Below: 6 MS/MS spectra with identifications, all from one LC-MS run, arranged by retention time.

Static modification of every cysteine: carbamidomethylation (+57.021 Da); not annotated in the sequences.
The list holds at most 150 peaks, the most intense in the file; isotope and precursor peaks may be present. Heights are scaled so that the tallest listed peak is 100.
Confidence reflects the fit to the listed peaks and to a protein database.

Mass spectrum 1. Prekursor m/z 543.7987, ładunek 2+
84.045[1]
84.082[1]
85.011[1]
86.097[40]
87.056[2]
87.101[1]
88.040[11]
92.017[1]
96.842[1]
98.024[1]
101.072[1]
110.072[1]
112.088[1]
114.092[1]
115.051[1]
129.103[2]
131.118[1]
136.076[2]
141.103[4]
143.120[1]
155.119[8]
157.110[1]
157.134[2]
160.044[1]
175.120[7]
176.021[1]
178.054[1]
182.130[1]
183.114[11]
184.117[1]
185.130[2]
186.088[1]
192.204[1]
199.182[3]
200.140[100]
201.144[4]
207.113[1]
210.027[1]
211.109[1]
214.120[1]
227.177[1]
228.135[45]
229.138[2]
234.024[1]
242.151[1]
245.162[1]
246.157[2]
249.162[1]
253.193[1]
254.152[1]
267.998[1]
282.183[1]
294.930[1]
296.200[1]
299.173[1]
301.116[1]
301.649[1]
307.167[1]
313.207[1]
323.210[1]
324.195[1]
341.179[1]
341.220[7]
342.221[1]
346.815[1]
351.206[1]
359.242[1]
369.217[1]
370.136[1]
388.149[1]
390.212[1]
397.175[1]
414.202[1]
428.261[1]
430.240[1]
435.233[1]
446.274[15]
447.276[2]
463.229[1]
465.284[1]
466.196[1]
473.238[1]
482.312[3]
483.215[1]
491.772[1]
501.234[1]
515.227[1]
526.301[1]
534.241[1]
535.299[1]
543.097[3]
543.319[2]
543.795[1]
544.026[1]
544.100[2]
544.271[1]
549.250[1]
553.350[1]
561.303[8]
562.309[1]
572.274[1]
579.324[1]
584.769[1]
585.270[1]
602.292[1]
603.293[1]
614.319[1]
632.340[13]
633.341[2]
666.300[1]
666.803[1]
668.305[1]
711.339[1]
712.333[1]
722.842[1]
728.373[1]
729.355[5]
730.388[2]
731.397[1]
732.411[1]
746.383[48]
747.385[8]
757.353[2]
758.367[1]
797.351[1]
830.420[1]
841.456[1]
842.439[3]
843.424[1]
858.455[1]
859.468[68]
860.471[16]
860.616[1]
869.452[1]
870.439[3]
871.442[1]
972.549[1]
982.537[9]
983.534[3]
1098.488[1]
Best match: NIINADSIAR
Probability: 0.99
Modified residues: none | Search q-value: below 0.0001 | Observed mass: 1085.583 Da | Residues the ladder does not order: none
Fragment matches: 175.120 (y1) | 246.157 (y2) | 359.242 (y3) | 446.274 (y4) | 561.303 (y5) | 632.340 (y6) | 746.383 (y7) | 859.468 (y8) | 430.240 (y8++) | 972.549 (y9) | 228.135 (b2) | 341.220 (b3) | 526.301 (b5) | 157.110 (y1-H2O) | 428.261 (y4-H2O) | 729.355 (y7-NH3) | 842.439 (y8-NH3) | 211.109 (b2-NH3) | 323.210 (b3-H2O) | 324.195 (b3-NH3) | 711.339 (b7-NH3) | 87.056 (a1) | 200.140 (a2) | 157.134 (internal-IA-CO) | 185.130 (internal-IA) | 186.088 (internal-NA) | 199.182 (internal-II-CO) | 227.177 (internal-II) | 299.173 (internal-INA) | 301.116 (internal-NAD) | 388.149 (internal-NADS) | 414.202 (internal-INAD) | 86.097 (immonium L/I) | 88.040 (immonium D) | 112.088 (immonium R-NH3) | 87.101 (immonium L/I M+1) | 201.144 (a2 M+1) | 229.138 (b2 M+1) | 342.221 (b3 M+1) | 447.276 (y4 M+1) | 562.309 (y5 M+1) | 633.341 (y6 M+1) | 747.385 (y7 M+1) | 860.471 (y8 M+1)

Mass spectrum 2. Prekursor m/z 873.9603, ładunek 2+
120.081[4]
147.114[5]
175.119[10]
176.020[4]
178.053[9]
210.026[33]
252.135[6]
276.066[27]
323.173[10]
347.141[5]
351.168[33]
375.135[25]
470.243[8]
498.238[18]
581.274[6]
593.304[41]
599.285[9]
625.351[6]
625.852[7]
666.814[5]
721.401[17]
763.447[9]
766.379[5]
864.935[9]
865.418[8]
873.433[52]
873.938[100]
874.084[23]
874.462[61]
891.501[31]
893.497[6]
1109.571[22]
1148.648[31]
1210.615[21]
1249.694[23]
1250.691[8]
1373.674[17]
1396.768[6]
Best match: [Gln->pyro-Glu]-QPAAFTGTVGIKPTYGR
Probability: 0.90
Modified residues: cyclisation to pyroglutamate on the N-terminus | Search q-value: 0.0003 | Observed mass: 1745.906 Da | Residues the ladder does not order: Q1-A4, G7-V9, G10-I11, P13-G16
Fragment matches: 175.119 (y1) | 593.304 (y5) | 721.401 (y6) | 891.501 (y8) | 1148.648 (y11) | 1249.694 (y12) | 625.351 (y12++) | 1396.768 (y13) | 351.168 (b4) | 498.238 (b5) | 599.285 (b6) | 581.274 (b6-H2O) | 252.135 (a3) | 323.173 (a4) | 470.243 (a5) | 120.081 (immonium F) | 625.852 (y12++ M+1) | 1250.691 (y12 M+1)

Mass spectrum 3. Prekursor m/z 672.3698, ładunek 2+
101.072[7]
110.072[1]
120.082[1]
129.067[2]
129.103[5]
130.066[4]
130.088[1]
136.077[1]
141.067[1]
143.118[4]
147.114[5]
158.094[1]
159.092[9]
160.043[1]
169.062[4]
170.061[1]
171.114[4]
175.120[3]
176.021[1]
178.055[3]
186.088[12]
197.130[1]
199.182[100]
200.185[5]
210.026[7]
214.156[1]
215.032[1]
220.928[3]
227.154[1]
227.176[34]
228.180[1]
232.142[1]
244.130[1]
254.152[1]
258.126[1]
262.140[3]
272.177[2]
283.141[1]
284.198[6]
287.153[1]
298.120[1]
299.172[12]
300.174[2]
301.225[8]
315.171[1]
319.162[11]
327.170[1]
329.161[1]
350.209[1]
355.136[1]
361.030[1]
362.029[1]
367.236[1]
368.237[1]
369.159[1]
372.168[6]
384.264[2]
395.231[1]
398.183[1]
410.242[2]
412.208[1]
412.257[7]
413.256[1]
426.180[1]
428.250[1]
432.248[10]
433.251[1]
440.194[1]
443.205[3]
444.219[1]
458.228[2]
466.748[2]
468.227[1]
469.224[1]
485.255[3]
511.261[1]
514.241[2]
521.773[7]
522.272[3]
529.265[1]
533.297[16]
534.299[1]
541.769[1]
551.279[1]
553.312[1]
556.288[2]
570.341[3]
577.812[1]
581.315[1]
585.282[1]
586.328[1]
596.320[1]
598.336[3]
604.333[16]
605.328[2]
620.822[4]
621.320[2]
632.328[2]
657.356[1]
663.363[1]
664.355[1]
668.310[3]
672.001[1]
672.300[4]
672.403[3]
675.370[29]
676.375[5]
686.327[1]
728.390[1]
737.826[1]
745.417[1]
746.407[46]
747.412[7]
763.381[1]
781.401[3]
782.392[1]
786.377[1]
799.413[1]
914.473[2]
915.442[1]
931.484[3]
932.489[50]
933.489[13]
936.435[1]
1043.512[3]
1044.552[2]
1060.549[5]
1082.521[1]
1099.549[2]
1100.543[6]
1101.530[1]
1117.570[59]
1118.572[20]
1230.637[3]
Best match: LIGQWAAATLGDK
Probability: 0.99
Modified residues: none | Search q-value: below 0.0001 | Observed mass: 1342.725 Da | Residues the ladder does not order: none
Fragment matches: 147.114 (y1) | 262.140 (y2) | 319.162 (y3) | 432.248 (y4) | 533.297 (y5) | 604.333 (y6) | 675.370 (y7) | 746.407 (y8) | 932.489 (y9) | 466.748 (y9++) | 1060.549 (y10) | 1117.570 (y11) | 227.176 (b2) | 284.198 (b3) | 412.257 (b4) | 598.336 (b5) | 129.103 (y1-H2O) | 130.088 (y1-NH3) | 244.130 (y2-H2O) | 586.328 (y6-H2O) | 657.356 (y7-H2O) | 728.390 (y8-H2O) | 914.473 (y9-H2O) | 1043.512 (y10-NH3) | 521.773 (y10-H2O++) | 1099.549 (y11-H2O) | 1100.543 (y11-NH3) | 395.231 (b4-NH3) | 581.315 (b5-NH3) | 199.182 (a2) | 384.264 (a4) | 570.341 (a5) | 663.363 (prec-H2O++) | 143.118 (internal-IG-CO) | 158.094 (internal-GQ-CO) | 171.114 (internal-IG) | 186.088 (internal-GQ) | 258.126 (internal-WA) | 299.172 (internal-IGQ) | 315.171 (internal-AAAT) | 329.161 (internal-WAA) | 372.168 (internal-GQW) | 443.205 (internal-GQWA) | 485.255 (internal-IGQW) | 101.072 (immonium Q) | 159.092 (immonium W) | 200.185 (a2 M+1) | 228.180 (b2 M+1) | 300.174 (internal-IGQ M+1) | 433.251 (y4 M+1) | 522.272 (y10-H2O++ M+1) | 534.299 (y5 M+1) | 676.375 (y7 M+1) | 747.412 (y8 M+1) | 933.489 (y9 M+1) | 1118.572 (y11 M+1)

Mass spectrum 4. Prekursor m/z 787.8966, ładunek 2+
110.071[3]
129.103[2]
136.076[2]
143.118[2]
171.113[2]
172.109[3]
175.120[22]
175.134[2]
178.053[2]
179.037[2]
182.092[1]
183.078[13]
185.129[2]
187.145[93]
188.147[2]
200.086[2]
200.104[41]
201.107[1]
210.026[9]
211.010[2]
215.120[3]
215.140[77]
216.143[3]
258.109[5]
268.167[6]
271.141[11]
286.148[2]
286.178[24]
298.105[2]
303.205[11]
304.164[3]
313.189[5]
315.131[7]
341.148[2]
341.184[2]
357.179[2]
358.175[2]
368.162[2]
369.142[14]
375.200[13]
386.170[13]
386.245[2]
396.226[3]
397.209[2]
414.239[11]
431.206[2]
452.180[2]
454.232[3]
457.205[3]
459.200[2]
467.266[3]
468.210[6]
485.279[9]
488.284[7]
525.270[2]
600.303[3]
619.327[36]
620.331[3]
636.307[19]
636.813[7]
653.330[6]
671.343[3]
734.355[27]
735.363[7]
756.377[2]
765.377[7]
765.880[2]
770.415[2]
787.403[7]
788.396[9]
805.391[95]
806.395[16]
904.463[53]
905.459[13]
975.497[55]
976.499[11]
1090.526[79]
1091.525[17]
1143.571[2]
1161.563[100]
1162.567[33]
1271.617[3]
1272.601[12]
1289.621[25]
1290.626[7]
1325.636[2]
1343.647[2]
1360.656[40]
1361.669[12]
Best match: TLAQADAVADMLAER
Probability: 0.99
Modified residues: none | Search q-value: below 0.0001 | Observed mass: 1573.779 Da | Residues the ladder does not order: T1-L2
Fragment matches: 175.120 (y1) | 304.164 (y2) | 375.200 (y3) | 488.284 (y4) | 619.327 (y5) | 734.355 (y6) | 805.391 (y7) | 904.463 (y8) | 975.497 (y9) | 1090.526 (y10) | 1161.563 (y11) | 1289.621 (y12) | 1360.656 (y13) | 215.140 (b2) | 286.178 (b3) | 414.239 (b4) | 485.279 (b5) | 600.303 (b6) | 671.343 (b7) | 770.415 (b8) | 358.175 (y3-NH3) | 1272.601 (y12-NH3) | 636.307 (y12-H2O++) | 1343.647 (y13-NH3) | 268.167 (b3-H2O) | 396.226 (b4-H2O) | 397.209 (b4-NH3) | 467.266 (b5-H2O) | 653.330 (b7-H2O) | 187.145 (a2) | 386.245 (a4) | 143.118 (internal-AV-CO) | 171.113 (internal-AV) | 172.109 (internal-AQ-CO) | 185.129 (internal-LA) | 200.104 (internal-AQ) | 258.109 (internal-ADA) | 271.141 (internal-AQA) | 313.189 (internal-LAQ) | 315.131 (internal-QAD) | 357.179 (internal-ADAV) | 386.170 (internal-AQAD) | 188.147 (a2 M+1) | 201.107 (internal-AQ M+1) | 216.143 (b2 M+1) | 620.331 (y5 M+1) | 636.813 (y12-H2O++ M+1) | 735.363 (y6 M+1) | 806.395 (y7 M+1) | 905.459 (y8 M+1) | 976.499 (y9 M+1) | 1091.525 (y10 M+1) | 1162.567 (y11 M+1) | 1290.626 (y12 M+1) | 1361.669 (y13 M+1)

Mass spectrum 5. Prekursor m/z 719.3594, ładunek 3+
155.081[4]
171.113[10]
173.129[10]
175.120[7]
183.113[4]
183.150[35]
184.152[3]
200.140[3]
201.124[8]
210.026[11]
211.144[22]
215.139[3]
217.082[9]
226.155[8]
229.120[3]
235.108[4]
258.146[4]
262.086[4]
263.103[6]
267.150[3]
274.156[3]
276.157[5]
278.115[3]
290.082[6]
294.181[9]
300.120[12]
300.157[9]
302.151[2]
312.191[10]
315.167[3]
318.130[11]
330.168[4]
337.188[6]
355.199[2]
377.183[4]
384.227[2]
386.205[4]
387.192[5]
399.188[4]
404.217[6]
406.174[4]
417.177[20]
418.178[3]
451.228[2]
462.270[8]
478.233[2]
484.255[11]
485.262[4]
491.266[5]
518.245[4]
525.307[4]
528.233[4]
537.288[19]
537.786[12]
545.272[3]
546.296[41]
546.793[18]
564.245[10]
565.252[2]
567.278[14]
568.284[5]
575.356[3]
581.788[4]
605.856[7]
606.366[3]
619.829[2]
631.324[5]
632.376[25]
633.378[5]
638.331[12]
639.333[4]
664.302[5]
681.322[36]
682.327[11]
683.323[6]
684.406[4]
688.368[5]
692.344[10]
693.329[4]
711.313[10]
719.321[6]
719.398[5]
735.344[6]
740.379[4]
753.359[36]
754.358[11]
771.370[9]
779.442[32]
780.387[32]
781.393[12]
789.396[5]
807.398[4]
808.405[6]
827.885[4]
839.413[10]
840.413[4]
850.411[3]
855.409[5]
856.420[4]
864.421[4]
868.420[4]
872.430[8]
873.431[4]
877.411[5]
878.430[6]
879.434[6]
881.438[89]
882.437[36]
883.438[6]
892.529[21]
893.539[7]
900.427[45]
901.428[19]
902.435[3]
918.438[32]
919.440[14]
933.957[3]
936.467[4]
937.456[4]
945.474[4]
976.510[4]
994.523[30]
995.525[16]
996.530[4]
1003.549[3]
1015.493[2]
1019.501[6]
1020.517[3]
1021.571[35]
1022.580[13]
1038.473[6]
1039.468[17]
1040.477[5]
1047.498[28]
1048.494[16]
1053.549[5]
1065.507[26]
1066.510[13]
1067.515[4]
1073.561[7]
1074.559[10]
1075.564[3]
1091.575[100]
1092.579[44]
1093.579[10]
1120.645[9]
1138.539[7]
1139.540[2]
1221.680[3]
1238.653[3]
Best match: EPKPGFDFFPLTVNYQEK
Probability: 0.99
Modified residues: none | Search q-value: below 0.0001 | Observed mass: 2155.056 Da | Residues the ladder does not order: E1-K3, P4-D7, E17-K18
Fragment matches: 276.157 (y2) | 404.217 (y3) | 567.278 (y4) | 681.322 (y5) | 780.387 (y6) | 881.438 (y7) | 994.523 (y8) | 1091.575 (y9) | 546.296 (y9++) | 1238.653 (y10) | 619.829 (y10++) | 355.199 (b3) | 771.370 (b7) | 918.438 (b8) | 1065.507 (b9) | 581.788 (b10++) | 638.331 (b11++) | 258.146 (y2-H2O) | 386.205 (y3-H2O) | 387.192 (y3-NH3) | 664.302 (y5-NH3) | 976.510 (y8-H2O) | 1073.561 (y9-H2O) | 1074.559 (y9-NH3) | 537.288 (y9-H2O++) | 337.188 (b3-H2O) | 491.266 (b5-H2O) | 753.359 (b7-H2O) | 377.183 (b7-H2O++) | 900.427 (b8-H2O) | 1047.498 (b9-H2O) | 868.420 (b15-NH3++) | 155.081 (internal-PG) | 173.129 (internal-TV-CO) | 183.113 (internal-TV-H2O) | 183.150 (internal-PL-CO) | 201.124 (internal-TV) | 211.144 (internal-PL) | 215.139 (internal-LT) | 226.155 (internal-PK) | 235.108 (internal-FD-CO) | 263.103 (internal-FD) | 278.115 (internal-NY) | 294.181 (internal-PLT-H2O) | 302.151 (internal-PGF) | 312.191 (internal-PLT) | 315.167 (internal-TVN) | 406.174 (internal-NYQ) | 417.177 (internal-PGFD) | 478.233 (internal-TVNY) | 525.307 (internal-PLTVN) | 564.245 (internal-PGFDF) | 688.368 (internal-PLTVNY) | 711.313 (internal-PGFDFF) | 184.152 (internal-PL-CO M+1) | 418.178 (internal-PGFD M+1) | 537.786 (y9-H2O++ M+1) | 546.793 (y9++ M+1) | 565.252 (internal-PGFDF M+1) | 568.284 (y4 M+1) | 682.327 (y5 M+1) | 754.358 (b7-H2O M+1) | 781.393 (y6 M+1) | 882.437 (y7 M+1) | 883.438 (y7 M+2) | 901.428 (b8-H2O M+1) | 902.435 (b8-H2O M+2) | 919.440 (b8 M+1) | 995.525 (y8 M+1) | 996.530 (y8 M+2) | 1048.494 (b9-H2O M+1) | 1066.510 (b9 M+1) | 1067.515 (b9 M+2) | 1075.564 (y9-NH3 M+1) | 1092.579 (y9 M+1) | 1093.579 (y9 M+2)

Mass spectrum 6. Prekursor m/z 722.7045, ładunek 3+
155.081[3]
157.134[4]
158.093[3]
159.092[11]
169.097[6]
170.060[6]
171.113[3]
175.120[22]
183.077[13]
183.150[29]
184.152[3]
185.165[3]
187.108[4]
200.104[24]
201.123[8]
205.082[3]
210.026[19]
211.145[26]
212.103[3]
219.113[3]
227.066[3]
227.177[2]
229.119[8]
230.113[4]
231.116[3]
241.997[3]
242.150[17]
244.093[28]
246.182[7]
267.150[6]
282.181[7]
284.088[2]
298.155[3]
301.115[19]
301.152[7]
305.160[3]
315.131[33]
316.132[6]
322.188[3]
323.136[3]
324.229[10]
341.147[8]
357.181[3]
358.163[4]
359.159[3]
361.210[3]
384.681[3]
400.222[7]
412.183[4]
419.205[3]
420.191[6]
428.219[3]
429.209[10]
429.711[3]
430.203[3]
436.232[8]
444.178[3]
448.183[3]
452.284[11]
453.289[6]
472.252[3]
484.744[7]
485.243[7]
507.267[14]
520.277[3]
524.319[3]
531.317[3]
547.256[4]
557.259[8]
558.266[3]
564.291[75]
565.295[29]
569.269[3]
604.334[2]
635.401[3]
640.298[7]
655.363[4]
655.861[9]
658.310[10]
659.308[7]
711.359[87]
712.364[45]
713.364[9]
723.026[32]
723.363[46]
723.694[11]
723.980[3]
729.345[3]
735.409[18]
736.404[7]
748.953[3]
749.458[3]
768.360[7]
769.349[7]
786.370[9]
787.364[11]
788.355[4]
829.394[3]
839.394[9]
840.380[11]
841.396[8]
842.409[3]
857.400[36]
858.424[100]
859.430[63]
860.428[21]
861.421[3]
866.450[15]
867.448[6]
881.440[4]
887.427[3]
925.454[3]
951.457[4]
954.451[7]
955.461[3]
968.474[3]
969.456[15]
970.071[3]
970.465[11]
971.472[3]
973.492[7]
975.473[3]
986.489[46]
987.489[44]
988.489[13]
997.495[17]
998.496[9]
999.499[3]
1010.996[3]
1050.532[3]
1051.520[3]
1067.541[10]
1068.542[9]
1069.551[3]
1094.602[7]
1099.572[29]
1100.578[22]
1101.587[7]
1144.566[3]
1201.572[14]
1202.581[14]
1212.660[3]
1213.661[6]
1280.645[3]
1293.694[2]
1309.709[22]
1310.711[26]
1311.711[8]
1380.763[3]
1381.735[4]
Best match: AQDIETQAPILQFFGANFR
Probability: 0.99
Modified residues: none | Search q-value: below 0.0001 | Observed mass: 2165.092 Da | Residues the ladder does not order: A1-Q2
Fragment matches: 175.120 (y1) | 322.188 (y2) | 436.232 (y3) | 507.267 (y4) | 564.291 (y5) | 711.359 (y6) | 858.424 (y7) | 986.489 (y8) | 1099.572 (y9) | 1212.660 (y10) | 1309.709 (y11) | 655.363 (y11++) | 200.104 (b2) | 315.131 (b3) | 428.219 (b4) | 557.259 (b5) | 658.310 (b6) | 786.370 (b7) | 857.400 (b8) | 954.451 (b9) | 1067.541 (b10) | 158.093 (y1-NH3) | 305.160 (y2-NH3) | 419.205 (y3-NH3) | 841.396 (y7-NH3) | 969.456 (y8-NH3) | 183.077 (b2-NH3) | 640.298 (b6-H2O) | 768.360 (b7-H2O) | 839.394 (b8-H2O) | 840.380 (b8-NH3) | 400.222 (a4) | 169.097 (internal-AP) | 183.150 (internal-PI-CO) | 201.123 (internal-DI-CO) | 211.145 (internal-PI) | 212.103 (internal-TQ-H2O) | 227.177 (internal-IL) | 229.119 (internal-DI) | 230.113 (internal-TQ) | 242.150 (internal-LQ) | 282.181 (internal-API) | 301.152 (internal-TQA) | 324.229 (internal-PIL) | 341.147 (internal-ETQ-H2O) | 357.181 (internal-QDI) | 358.163 (internal-DIE) | 359.159 (internal-ETQ) | 184.152 (internal-PI-CO M+1) | 316.132 (b3 M+1) | 558.266 (b5 M+1) | 565.295 (y5 M+1) | 659.308 (b6 M+1) | 712.364 (y6 M+1) | 713.364 (y6 M+2) | 859.430 (y7 M+1) | 860.428 (y7 M+2) | 955.461 (b9 M+1) | 970.465 (y8-NH3 M+1) | 971.472 (y8-NH3 M+2) | 987.489 (y8 M+1) | 988.489 (y8 M+2) | 1068.542 (b10 M+1) | 1069.551 (b10 M+2) | 1100.578 (y9 M+1) | 1101.587 (y9 M+2) | 1310.711 (y11 M+1) | 1311.711 (y11 M+2)
Looks chimeric with: DQGFMMGFGIDVK, charge 2, m/z 722.83; its peaks: 244.093 (b2) | 246.182 (y2) | 301.115 (b3) | 361.210 (y3) | 448.183 (b4) | 531.317 (y5) | 735.409 (y7) | 866.450 (y8) | 997.495 (y9) | 1201.572 (y11)

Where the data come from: enzyme=trypsin. The spectra were recorded on Q Exactive.